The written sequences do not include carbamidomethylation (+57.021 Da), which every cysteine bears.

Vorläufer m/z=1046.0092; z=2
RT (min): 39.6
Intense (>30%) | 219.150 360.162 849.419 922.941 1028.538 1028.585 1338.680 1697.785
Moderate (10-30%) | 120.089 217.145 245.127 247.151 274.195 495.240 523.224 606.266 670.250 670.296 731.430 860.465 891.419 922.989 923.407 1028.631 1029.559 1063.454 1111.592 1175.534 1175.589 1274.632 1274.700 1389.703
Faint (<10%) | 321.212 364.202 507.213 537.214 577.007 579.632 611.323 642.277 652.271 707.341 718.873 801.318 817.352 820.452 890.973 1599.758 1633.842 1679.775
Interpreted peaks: 274.20 y2, 731.43 y6, 860.47 y7, 1028.54 y9, 1175.59 y10, 1338.68 y11, 1697.79 y14, 849.42 y14^2+, 922.94 y15^2+, 247.15 b2, 1063.45 b8, 1111.59 y10-CH4SO, 1389.70 y12-CH4SO, 1679.78 y14-H2O, 219.15 a2, 245.13 FP internal, 360.16 PFD internal, 523.22 PFDY internal, 670.25 PFDYM[+15.9949] internal, 1029.56 y9 isotope
Top hit: FVFPFDYM[+15.9949]PAENMLVVR - very high, 99%
Elemental formula: C99H143N21O25S2; Theoretical neutral mass: 2090.0005 Da; Mass error: +1.6 ppm; Residues whose order the peaks leave open: F1-V2, P4-D6, P9-A10, N12-V15, V16-R17

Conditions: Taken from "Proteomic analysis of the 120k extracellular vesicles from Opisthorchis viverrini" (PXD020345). The sample material stems from Opisthorchis viverrini. The digestion used trypsin. Instrument for these spectra: TripleTOF 6600.